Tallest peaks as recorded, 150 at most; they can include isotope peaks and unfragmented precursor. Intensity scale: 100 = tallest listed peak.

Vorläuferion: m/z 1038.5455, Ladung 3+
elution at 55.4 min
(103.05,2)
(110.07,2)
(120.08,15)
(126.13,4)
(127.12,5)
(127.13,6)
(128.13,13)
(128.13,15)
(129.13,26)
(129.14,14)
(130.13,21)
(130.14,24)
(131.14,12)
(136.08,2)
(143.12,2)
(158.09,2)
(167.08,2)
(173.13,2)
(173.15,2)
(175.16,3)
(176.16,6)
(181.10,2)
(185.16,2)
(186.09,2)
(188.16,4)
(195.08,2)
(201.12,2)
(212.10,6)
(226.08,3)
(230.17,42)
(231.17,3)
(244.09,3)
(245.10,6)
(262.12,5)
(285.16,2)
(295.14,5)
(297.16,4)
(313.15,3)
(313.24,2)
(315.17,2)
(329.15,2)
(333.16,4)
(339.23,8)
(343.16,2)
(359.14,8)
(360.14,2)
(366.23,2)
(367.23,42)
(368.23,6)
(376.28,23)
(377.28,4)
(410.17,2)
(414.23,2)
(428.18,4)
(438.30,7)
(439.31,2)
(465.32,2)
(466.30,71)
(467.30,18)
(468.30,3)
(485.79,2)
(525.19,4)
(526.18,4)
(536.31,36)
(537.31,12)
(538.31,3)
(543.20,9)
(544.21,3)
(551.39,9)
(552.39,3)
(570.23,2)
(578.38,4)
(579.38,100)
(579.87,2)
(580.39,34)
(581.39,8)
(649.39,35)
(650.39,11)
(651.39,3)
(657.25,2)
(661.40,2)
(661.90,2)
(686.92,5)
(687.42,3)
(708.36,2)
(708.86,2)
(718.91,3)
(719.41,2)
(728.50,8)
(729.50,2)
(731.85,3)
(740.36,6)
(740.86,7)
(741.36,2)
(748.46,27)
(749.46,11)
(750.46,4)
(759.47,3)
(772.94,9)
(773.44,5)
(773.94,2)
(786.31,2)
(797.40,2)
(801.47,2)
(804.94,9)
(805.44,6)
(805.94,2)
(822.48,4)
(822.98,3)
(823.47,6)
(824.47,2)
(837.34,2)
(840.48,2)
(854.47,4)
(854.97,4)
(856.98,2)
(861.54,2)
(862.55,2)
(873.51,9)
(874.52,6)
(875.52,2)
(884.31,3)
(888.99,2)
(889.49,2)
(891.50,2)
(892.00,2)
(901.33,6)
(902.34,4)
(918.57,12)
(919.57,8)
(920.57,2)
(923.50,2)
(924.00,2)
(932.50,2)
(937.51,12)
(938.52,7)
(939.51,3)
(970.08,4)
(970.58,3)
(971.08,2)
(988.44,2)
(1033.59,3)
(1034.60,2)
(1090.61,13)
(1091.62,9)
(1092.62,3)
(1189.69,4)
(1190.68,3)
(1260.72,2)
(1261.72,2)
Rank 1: [TMT6plex]-HVIPM[Oxidation]NPNTDDLFNAVGDGIVLC[Carbamidomethyl]K[TMT6plex] (prob. 99%)
Mods: a TMT 6/10/11-plex tag on the N-terminus, oxidation on M5, carbamidomethylation on C23 and a TMT 6/10/11-plex tag on K24; Backbone bonds with an ion: 16 of 23; Species: Mus musculus; Neutral mass: 3112.615 Da; Order not shown by the fragments: P4-M5, P7-D11, L12-N14
Peaks accounted for: 110.07 [imm H] | 120.08 [imm F] | 126.13 [tag reporter] | 127.12 [tag reporter] | 127.13 [tag reporter] | 128.13 [tag reporter] | 128.13 [tag reporter] | 129.13 [tag reporter] | 129.14 [tag reporter] | 130.13 [tag reporter] | 130.14 [tag reporter] | 131.14 [tag reporter] | 158.09 [NA-CO internal] | 186.09 [NA internal] | 212.10 [NP internal] | 230.17 [cleaved tag] | 231.17 [cleaved tag 13C] | 245.10 [PM[Oxidation] internal] | 262.12 [FN internal] | 285.16 [NAV internal] | 295.14 [PNT-H2O internal] | 313.15 [PNT internal] | 329.15 [VGDG internal] | 333.16 [FNA internal] | 339.23 [a1] | 343.16 [AVGD internal] | 359.14 [PM[Oxidation]N internal] | 360.14 [PM[Oxidation]N internal 13C] | 367.23 [b1] | 368.23 [b1 13C] | 376.28 [y1] | 377.28 [y1 13C] | 428.18 [PNTD internal] | 438.30 [a2] | 439.31 [a2 13C] | 466.30 [b2] | 467.30 [b2 13C] | 468.30 [b2 13C2] | 536.31 [y2] | 537.31 [y2 13C] | 543.20 [PNTDD internal] | 544.21 [PNTDD internal 13C] | 551.39 [a3] | 552.39 [a3 13C] | 570.23 [PM[Oxidation]NPN internal] | 579.38 [b3] | 580.39 [b3 13C] | 581.39 [b3 13C2] | 649.39 [y3] | 650.39 [y3 13C] | 651.39 [y3 13C2] | 731.85 [b11-NH3(2+)] | 740.36 [b11(2+)] | 740.86 [b11(2+) 13C] | 741.36 [b11(2+) 13C2] | 748.46 [y4] | 749.46 [y4 13C] | 750.46 [y4 13C2] | 759.47 [b5-CH4SO] | 823.47 [b5] | 824.47 [b5 13C] | 861.54 [y5] | 862.55 [y5 13C] | 873.51 [b6-CH4SO] | 874.52 [b6-CH4SO 13C] | 875.52 [b6-CH4SO 13C2] | 918.57 [y6] | 919.57 [y6 13C] | 920.57 [y6 13C2] | 937.51 [b6] | 938.52 [b6 13C] | 939.51 [b6 13C2] | 1033.59 [y7] | 1034.60 [y7 13C] | 1090.61 [y8] | 1091.62 [y8 13C] | 1092.62 [y8 13C2] | 1189.69 [y9] | 1190.68 [y9 13C] | 1260.72 [y10] | 1261.72 [y10 13C]

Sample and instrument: Organism(s): Mus musculus. Digestion enzyme: trypsin. Fragment spectra were generated by HCD and measured on Q Exactive.